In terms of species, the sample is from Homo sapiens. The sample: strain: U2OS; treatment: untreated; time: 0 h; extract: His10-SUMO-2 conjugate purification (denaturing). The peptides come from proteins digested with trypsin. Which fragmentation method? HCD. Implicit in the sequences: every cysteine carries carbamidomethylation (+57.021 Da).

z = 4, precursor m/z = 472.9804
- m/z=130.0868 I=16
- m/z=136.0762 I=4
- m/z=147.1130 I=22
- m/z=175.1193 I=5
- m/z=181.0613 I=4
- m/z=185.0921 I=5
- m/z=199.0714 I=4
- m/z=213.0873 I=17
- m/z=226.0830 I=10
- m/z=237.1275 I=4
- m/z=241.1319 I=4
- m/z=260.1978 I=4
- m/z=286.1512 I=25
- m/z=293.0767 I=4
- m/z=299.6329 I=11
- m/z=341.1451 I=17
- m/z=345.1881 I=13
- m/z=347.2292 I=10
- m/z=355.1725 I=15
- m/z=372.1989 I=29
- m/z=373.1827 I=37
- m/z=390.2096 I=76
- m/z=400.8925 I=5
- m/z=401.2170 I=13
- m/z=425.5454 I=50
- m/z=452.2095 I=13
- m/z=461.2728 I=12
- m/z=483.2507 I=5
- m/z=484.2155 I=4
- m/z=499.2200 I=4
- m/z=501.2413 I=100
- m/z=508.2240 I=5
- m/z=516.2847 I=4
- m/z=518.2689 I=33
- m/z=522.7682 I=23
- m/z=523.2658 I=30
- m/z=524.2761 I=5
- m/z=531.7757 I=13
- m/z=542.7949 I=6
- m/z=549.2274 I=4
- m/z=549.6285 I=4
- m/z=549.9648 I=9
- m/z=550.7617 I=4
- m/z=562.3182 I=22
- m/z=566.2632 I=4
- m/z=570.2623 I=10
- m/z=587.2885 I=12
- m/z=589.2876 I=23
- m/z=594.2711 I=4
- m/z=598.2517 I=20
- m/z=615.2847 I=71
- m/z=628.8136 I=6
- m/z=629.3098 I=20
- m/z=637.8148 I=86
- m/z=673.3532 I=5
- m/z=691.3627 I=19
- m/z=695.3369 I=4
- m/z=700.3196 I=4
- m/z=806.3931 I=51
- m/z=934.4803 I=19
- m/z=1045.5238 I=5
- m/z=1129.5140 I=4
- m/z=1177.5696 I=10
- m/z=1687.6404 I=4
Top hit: RESQNPDQKDETNSIK
Reliability: 0.99
Close rivals: none
PTMs: none | Explained intensity: 69% | Backbone bonds with an ion: 14 of 15 | Source protein: MAX gene-associated protein (MGA, Q8IWI9) | Residues the ladder does not order: R1-E2
Assigned peaks:
- m/z=130.0868 I=16 assignment=y1-NH3+
- m/z=136.0762 I=4 assignment=n/a
- m/z=147.1130 I=22 assignment=y1+
- m/z=175.1193 I=5 assignment=n/a
- m/z=181.0613 I=4 assignment=n/a
- m/z=185.0921 I=5 assignment=internal PD-CO
- m/z=199.0714 I=4 assignment=n/a
- m/z=213.0873 I=17 assignment=internal PD
- m/z=226.0830 I=10 assignment=n/a
- m/z=237.1275 I=4 assignment=n/a
- m/z=241.1319 I=4 assignment=n/a
- m/z=260.1978 I=4 assignment=y2+
- m/z=286.1512 I=25 assignment=b2+
- m/z=293.0767 I=4 assignment=n/a
- m/z=299.6329 I=11 assignment=b5-NH3++
- m/z=341.1451 I=17 assignment=internal PDQ
- m/z=345.1881 I=13 assignment=a3+
- m/z=347.2292 I=10 assignment=y3+
- m/z=355.1725 I=15 assignment=b3-H2O+
- m/z=372.1989 I=29 assignment=n/a
- m/z=373.1827 I=37 assignment=b3+
- m/z=390.2096 I=76 assignment=n/a
- m/z=400.8925 I=5 assignment=n/a
- m/z=401.2170 I=13 assignment=n/a
- m/z=425.5454 I=50 assignment=y11+++
- m/z=452.2095 I=13 assignment=n/a
- m/z=461.2728 I=12 assignment=y4+
- m/z=483.2507 I=5 assignment=n/a
- m/z=484.2155 I=4 assignment=b4-NH3+
- m/z=499.2200 I=4 assignment=n/a
- m/z=501.2413 I=100 assignment=b4+
- m/z=508.2240 I=5 assignment=n/a
- m/z=516.2847 I=4 assignment=n/a
- m/z=518.2689 I=33 assignment=n/a
- m/z=522.7682 I=23 assignment=y9-H2O++
- m/z=523.2658 I=30 assignment=y9-NH3++
- m/z=524.2761 I=5 assignment=n/a
- m/z=531.7757 I=13 assignment=y9++
- m/z=542.7949 I=6 assignment=n/a
- m/z=549.2274 I=4 assignment=n/a
- m/z=549.6285 I=4 assignment=n/a
- m/z=549.9648 I=9 assignment=n/a
- m/z=550.7617 I=4 assignment=n/a
- m/z=562.3182 I=22 assignment=y5+
- m/z=566.2632 I=4 assignment=n/a
- m/z=570.2623 I=10 assignment=n/a
- m/z=587.2885 I=12 assignment=a5+
- m/z=589.2876 I=23 assignment=y10++
- m/z=594.2711 I=4 assignment=n/a
- m/z=598.2517 I=20 assignment=n/a
- m/z=615.2847 I=71 assignment=b5+
- m/z=628.8136 I=6 assignment=y11-H2O++
- m/z=629.3098 I=20 assignment=n/a
- m/z=637.8148 I=86 assignment=y11++
- m/z=673.3532 I=5 assignment=y6-H2O+
- m/z=691.3627 I=19 assignment=y6+
- m/z=695.3369 I=4 assignment=n/a
- m/z=700.3196 I=4 assignment=n/a
- m/z=806.3931 I=51 assignment=y7+
- m/z=934.4803 I=19 assignment=y8+
- m/z=1045.5238 I=5 assignment=y9-NH3+
- m/z=1129.5140 I=4 assignment=n/a
- m/z=1177.5696 I=10 assignment=y10+
- m/z=1687.6404 I=4 assignment=n/a